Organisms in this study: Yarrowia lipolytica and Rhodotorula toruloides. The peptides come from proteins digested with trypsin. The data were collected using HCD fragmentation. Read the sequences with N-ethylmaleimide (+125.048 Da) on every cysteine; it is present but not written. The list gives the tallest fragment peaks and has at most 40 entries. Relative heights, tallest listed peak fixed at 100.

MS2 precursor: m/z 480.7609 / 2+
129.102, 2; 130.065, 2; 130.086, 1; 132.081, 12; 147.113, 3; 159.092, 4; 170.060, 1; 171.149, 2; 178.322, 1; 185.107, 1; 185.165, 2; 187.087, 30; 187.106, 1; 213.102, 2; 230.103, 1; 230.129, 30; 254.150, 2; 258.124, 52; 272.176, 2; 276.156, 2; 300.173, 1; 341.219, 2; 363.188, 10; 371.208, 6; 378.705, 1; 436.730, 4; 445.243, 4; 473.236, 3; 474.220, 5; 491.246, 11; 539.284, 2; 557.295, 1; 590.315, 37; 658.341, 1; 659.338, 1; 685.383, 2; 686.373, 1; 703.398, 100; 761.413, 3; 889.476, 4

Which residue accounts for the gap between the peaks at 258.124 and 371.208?
A difference of 113.084 is observed; it matches leucine or isoleucine (L/I), residue mass 113.084.

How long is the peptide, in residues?
Residues: 8.

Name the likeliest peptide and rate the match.
#1 AWLVQSEK [almost certain, 99%]

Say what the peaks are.
147.113 [y1]; 276.156 [y2]; 363.188 [y3]; 491.246 [y4]; 590.315 [y5]; 703.398 [y6]; 889.476 [y7]; 445.243 [y7(2+)]; 258.124 [b2]; 371.208 [b3]; 129.102 [y1-H2O]; 130.086 [y1-NH3]; 473.236 [y4-H2O]; 474.220 [y4-NH3]; 685.383 [y6-H2O]; 686.373 [y6-NH3]; 436.730 [y7-NH3(2+)]; 230.129 [a2]; 272.176 [int(WL-CO)]; 300.173 [int(WL)]; 341.219 [int(LVQ)]; 159.092 [imm W]

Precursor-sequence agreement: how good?
Since the calculated m/z is 480.7611, the error works out to -0.4 ppm.

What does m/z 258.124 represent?
The peak at m/z 258.124 is b2: the first 2 residues (AW), charge 1+.